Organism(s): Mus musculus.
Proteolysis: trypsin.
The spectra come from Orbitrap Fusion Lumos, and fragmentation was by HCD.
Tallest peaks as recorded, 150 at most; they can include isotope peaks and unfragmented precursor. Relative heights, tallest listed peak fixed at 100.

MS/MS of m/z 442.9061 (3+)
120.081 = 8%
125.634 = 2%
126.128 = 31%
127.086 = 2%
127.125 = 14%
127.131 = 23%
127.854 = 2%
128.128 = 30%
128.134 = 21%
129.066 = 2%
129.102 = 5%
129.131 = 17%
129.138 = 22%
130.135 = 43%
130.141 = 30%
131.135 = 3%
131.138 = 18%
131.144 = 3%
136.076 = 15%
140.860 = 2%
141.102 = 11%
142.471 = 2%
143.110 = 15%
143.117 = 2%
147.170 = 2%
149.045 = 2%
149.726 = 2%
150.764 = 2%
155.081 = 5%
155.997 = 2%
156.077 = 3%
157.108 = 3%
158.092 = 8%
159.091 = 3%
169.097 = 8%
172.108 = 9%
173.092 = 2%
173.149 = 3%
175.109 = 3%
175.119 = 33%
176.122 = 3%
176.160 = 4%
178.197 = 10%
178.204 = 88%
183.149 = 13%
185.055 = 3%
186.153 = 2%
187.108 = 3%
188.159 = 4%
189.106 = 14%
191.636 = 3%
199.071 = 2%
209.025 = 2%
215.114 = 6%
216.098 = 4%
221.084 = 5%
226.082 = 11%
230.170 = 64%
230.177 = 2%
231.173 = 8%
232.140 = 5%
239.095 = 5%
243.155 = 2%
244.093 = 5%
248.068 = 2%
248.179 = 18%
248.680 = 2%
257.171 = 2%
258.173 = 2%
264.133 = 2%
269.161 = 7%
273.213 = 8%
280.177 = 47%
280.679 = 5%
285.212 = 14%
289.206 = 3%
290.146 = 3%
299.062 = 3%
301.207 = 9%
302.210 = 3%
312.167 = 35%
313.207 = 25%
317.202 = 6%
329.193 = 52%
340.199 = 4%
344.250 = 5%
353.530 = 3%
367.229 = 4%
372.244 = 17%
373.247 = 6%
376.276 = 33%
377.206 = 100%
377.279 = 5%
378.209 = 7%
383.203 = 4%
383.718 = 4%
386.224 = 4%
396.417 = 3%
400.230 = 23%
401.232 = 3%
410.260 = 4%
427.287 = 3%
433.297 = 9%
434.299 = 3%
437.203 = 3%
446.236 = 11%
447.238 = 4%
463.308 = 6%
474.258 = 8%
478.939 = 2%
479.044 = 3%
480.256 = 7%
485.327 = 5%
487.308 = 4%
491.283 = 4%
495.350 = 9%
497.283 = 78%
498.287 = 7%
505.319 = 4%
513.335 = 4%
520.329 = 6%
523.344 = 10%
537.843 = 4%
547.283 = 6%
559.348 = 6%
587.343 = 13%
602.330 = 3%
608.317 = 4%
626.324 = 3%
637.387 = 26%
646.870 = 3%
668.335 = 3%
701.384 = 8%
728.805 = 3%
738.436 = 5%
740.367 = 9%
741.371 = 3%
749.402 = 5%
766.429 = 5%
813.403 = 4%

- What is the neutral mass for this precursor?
  Computed: 1325.696 Da. Method: (m/z − 1.00728) × 3.

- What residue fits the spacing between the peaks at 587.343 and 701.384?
  The observed gap, 114.041, agrees with the residue mass of asparagine (N), 114.043.

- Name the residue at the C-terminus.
  Arginine, R.

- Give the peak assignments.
  126.128	reporter
127.125	reporter
127.131	reporter
128.128	reporter
128.134	reporter
129.131	reporter
129.138	reporter
130.135	reporter
130.141	reporter
131.135	reporter
131.138	reporter
131.144	reporter
157.108	y1-H2O
158.092	y1-NH3
175.119	y1
176.122	y1 isotope
215.114	y2-NH3
230.170	intact tag
231.173	intact tag isotope
232.140	y2
312.167	y3-NH3
329.193	y3
377.206	b1
378.209	b1 isotope
383.203	y4-NH3
400.230	y4
401.232	y4 isotope
410.260	b2-CH4SO
474.258	b2
480.256	y5-NH3
497.283	y5
498.287	y5 isotope
523.344	b3-CH4SO
559.348	a3
587.343	b3
608.317	y6-H2O
626.324	y6
637.387	b4-CH4SO
701.384	b4
740.367	y7
741.371	y7 isotope
766.429	b5-CH4SO
813.403	b5-NH3

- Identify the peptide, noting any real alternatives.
  (tmt)-M(ox)PINEPAPGR (prob. 99%)

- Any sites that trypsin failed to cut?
  Missed cleavages: none.

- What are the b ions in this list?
  b1, b2, b3 and b4.